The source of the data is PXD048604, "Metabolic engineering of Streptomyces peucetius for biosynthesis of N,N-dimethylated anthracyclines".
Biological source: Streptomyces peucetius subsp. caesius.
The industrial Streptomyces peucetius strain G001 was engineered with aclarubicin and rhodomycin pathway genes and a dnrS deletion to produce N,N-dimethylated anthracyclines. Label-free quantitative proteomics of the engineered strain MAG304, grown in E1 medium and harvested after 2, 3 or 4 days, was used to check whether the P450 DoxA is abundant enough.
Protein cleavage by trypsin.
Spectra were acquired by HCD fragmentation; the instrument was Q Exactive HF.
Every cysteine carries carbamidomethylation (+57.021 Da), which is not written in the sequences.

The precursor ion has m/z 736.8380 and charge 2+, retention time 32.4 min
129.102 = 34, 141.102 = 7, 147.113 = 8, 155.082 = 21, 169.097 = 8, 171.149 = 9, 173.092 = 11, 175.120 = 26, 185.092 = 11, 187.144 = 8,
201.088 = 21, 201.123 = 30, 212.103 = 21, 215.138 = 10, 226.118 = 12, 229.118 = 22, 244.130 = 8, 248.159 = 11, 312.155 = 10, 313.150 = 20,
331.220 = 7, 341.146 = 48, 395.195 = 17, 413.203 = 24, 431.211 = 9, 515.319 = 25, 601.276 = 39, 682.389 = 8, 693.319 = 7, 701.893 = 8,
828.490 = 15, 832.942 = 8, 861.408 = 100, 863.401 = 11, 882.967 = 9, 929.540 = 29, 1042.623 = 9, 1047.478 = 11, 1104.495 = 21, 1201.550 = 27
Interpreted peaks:
175.120: y1 +R
693.319: y5
861.408: y7 +PA
431.211: y7²⁺
1047.478: y9 +GE
1104.495: y10 +G
1201.550: y11 +P
601.276: y11²⁺
201.088: b2 +EA
173.092: a2
244.130: a3
212.103: int. PGG
226.118: int. APG
341.146: int. PGGE
Candidates:
#1 EAAPGGEPACMLNR	0.99
Mods: only the fixed ones | Precursor mass error: +4.5 ppm | Matched intensity: 49% | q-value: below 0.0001 | Neutral mass: 1471.661 Da
Likely interfering peptide: DLTTITGQKPAVTK (2+), giving y1 147.113, b2 229.118, y2 248.159, y5 515.319, y8 828.490, y9 929.540, y10 1042.623